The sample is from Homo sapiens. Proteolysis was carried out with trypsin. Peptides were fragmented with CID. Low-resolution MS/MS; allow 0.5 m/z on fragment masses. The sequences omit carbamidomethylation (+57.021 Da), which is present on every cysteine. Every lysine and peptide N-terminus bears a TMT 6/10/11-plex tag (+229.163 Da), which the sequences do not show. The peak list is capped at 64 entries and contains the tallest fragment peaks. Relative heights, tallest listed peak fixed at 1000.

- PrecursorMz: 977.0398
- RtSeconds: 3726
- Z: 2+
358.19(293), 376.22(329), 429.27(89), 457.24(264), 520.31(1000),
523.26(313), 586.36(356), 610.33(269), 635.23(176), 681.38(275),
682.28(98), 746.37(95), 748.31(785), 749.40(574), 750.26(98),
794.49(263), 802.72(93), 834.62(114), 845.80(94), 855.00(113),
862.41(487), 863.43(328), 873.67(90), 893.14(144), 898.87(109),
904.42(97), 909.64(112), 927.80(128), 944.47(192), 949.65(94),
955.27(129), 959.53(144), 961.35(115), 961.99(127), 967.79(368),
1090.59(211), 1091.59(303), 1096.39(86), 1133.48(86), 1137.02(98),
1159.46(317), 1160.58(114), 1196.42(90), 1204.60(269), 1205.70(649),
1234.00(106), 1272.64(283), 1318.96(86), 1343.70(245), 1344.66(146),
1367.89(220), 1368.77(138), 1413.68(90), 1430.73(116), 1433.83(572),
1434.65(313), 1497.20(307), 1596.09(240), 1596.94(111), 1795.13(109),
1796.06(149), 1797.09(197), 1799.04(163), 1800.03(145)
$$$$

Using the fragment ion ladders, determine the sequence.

The neutral mass of the precursor (m/z 977.0398, 2+) is 1952.065 Da.

y series, read from the C-terminus, beginning at water plus a proton (19.018):
y1 376.22: +357.20 = K(+229.16)
y3 520.31: +144.09 = a gap (could be G + S, in either order)
y4 635.23: +114.92 = D
y5 748.31: +113.08 = L/I
y6 863.43: +115.12 = D
y8 1091.59: +228.16 = a gap (could be D + L/I, or E + V, or M + P, or N + N, in either order)
y9 1204.60: +113.01 = L/I
y10 1367.89: +163.29 = Y
MH+ - last y ion: 585.18 = an open gap

Beginning at a proton (1.007), read the b ions from the N-terminus:
b1 358.19: +357.18 = Q with the terminal +229.16
b2 457.24: +99.05 = V
b3 586.36: +129.12 = E
b5 862.41: +276.05 = a gap (could be E + F, or E + M(+15.99), or L/I + Y, in either order)
b7 1090.59: +228.18 = a gap (could be D + L/I, or E + V, or M + P, or N + N, in either order)
b8 1205.70: +115.11 = D
b10 1433.83: +228.13 = a gap (could be D + L/I, or E + V, or M + P, or N + N, in either order)
(MH+ - H2O) less the final b ion: 501.23 = an open gap

The steps fix QVEYL(228.18 Da)DLD(144.09 Da)K, where a mass stands for residues that they leave open. I and L are not distinguished.

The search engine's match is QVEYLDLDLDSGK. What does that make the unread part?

DL weighs 228.111, for the gap of 228.18.
SG weighs 144.053, for the gap of 144.09.
Whole peptide: calculated 1952.051 Da, measured 1952.065.

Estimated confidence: high
Annotated peaks: y3 at 520.31 | y5 at 748.31 | b8 at 1205.70 | b10 at 1433.83 | b5 at 862.41 | precursor-H2O++ at 967.79 | b3 at 586.36 | y1 at 376.22 | y6 at 863.43 | b10 13C at 1434.65 | y8 at 1091.59 | b1 at 358.19 | y9 at 1204.60 | b2 at 457.24 | y10 at 1367.89 | b7 at 1090.59 | y4 at 635.23 | b6-H2O or y7-NH3 at 959.53 | y10 13C at 1368.77 | a5 at 834.62 | a2 at 429.27